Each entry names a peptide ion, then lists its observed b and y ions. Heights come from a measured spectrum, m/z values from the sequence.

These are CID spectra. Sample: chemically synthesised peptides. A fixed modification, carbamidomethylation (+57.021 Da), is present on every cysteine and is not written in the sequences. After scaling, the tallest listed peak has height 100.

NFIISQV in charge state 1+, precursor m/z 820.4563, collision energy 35
703.38 [100] "b6"
375.20 [48] "b3"
488.29 [35] "b4"
575.32 [23] "b5"
446.26 [9] "y4"
333.18 [8] "y3"
559.34 [4] "y5"
262.12 [2] "b2"
246.14 [1] "y2"

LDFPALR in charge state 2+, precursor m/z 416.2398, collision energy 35
603.36 [100] "y5"
456.29 [82] "y4"
302.18 [62] "y5^2"
229.12 [52] "b2"
376.19 [42] "b3"
718.39 [10] "y6"
359.24 [7] "y3"
175.12 [3] "y1"
288.20 [2] "y2"
657.36 [2] "b6"
473.24 [1] "b4"

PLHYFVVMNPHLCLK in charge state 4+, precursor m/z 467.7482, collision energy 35
507.60 [100] "y12^3"
556.29 [77] "y9^2"
605.83 [76] "y10^2"
329.67 [43] "b5^2"
658.33 [34] "b5"
384.22 [31] "y6^2"
767.42 [31] "y6"
590.98 [28] "y14^3"
511.27 [25] "b4"
379.21 [24] "b6^2"
348.20 [22] "b3"
757.40 [19] "b6"
533.31 [18] "y4"
441.24 [16] "y7^2"
371.20 [13] "y9^3"
335.69 [12] "y5^2"
881.47 [12] "y7"
679.36 [10] "y11^2"
420.23 [7] "y3"
453.24 [7] "y11^3"
553.28 [7] "y13^3"
804.89 [7] "b13^2"
1012.51 [7] "y8"
428.74 [6] "b7^2"
445.89 [6] "b11^3"
670.37 [6] "y5"
256.14 [5] "b4^2"
404.22 [5] "y10^3"
483.59 [5] "b12^3"
856.47 [5] "b7"
551.28 [4] "b9^2"
760.89 [4] "y12^2"
494.26 [2] "b8^2"
536.93 [2] "b13^3"
147.11 [1] "y1"
260.20 [1] "y2"

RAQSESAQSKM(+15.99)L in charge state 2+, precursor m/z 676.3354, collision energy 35
1073.53 [100] "b10"
858.41 [79] "b8"
610.79 [50] "b11^2"
945.44 [46] "b9"
730.35 [25] "b7"
279.14 [21] "y2"
572.28 [21] "b5"
494.26 [17] "y4"
659.31 [17] "b6"
407.23 [8] "y3"
537.27 [8] "b10^2"
622.32 [8] "y5"
780.39 [8] "y7"
429.71 [4] "b8^2"

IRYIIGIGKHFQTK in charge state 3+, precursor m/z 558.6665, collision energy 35
660.35 [100] "y5"
523.29 [70] "y4"
546.34 [70] "b4"
713.92 [65] "b12^2"
764.44 [65] "b13^2"
659.42 [60] "b5"
716.45 [60] "b6"
829.53 [50] "b7"
330.22 [45] "b5^2"
649.89 [40] "b11^2"
423.24 [30] "y7^2"
845.46 [30] "y7"
479.78 [25] "y8^2"
508.29 [25] "y9^2"
702.90 [25] "y12^2"
886.55 [25] "b8"
1015.57 [25] "y9"
621.37 [20] "y11^2"
1014.65 [20] "b9"
358.73 [15] "b6^2"
433.26 [15] "b3"
576.36 [15] "b10^2"
780.95 [15] "y13^2"
788.44 [15] "y6"
248.16 [10] "y2"
270.19 [10] "b2"
376.22 [10] "y3"
394.72 [10] "y6^2"
443.78 [10] "b8^2"
415.27 [5] "b7^2"

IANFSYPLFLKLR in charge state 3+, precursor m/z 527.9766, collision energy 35
699.40 [100] "y11^2"
734.92 [77] "y12^2"
642.38 [29] "y10^2"
443.80 [17] "y7^2"
185.13 [15] "b2"
299.17 [10] "b3"
446.24 [9] "b4"
886.59 [4] "y7"
676.45 [3] "y5"
416.30 [2] "y3"
647.86 [2] "b11^2"
789.53 [2] "y6"
288.20 [1] "y2"
395.27 [1] "y6^2"
533.27 [1] "b5"